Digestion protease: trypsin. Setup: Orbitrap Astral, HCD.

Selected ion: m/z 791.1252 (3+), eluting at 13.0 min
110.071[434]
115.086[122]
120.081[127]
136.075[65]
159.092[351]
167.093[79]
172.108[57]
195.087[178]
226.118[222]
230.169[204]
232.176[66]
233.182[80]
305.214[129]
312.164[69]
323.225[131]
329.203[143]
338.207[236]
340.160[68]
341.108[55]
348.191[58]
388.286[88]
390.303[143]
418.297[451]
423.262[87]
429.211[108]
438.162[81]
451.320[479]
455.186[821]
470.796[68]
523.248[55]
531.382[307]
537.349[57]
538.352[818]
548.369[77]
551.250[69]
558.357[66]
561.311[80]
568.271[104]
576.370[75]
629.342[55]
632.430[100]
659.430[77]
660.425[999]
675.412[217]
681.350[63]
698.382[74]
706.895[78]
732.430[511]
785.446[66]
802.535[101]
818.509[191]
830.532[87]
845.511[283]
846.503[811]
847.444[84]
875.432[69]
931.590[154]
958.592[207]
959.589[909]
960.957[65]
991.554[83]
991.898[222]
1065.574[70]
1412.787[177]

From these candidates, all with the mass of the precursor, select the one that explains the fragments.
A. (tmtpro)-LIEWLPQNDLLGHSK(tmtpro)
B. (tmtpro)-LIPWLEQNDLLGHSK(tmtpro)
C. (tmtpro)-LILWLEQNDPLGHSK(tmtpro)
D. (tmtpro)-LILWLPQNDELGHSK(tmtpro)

Answer A: (tmtpro)-LIEWLPQNDLLGHSK(tmtpro). b and y ions matched to peaks: 15 for A, 10 for B, 10 for C and 10 for D.

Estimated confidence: confident, 99%
Identified fragments:
- 110.071: immonium H
- 159.092: immonium W
- 167.093: int. GH-CO
- 195.087: int. GH
- 226.118: int. PQ
- 305.214: whole tag
- 329.203: y3-H2O++
- 338.207: y3++
- 340.160: int. PQN
- 390.303: a1+
- 418.297: b1+
- 423.262: y5++
- 429.211: int. IEW
- 451.320: y1+
- 455.186: int. PQND
- 470.796: y6-H2O++
- 531.382: b2+
- 538.352: y2+
- 568.271: int. PQNDL
- 632.430: a3+
- 660.425: b3+
- 675.412: y3+
- 698.382: y10-NH3++
- 706.895: y10++
- 732.430: y4+
- 785.446: prec-NH3+++
- 818.509: a4+
- 845.511: y5+
- 846.503: b4+
- 931.590: a5+
- 958.592: y6+
- 959.589: b5+
- 1412.787: y10+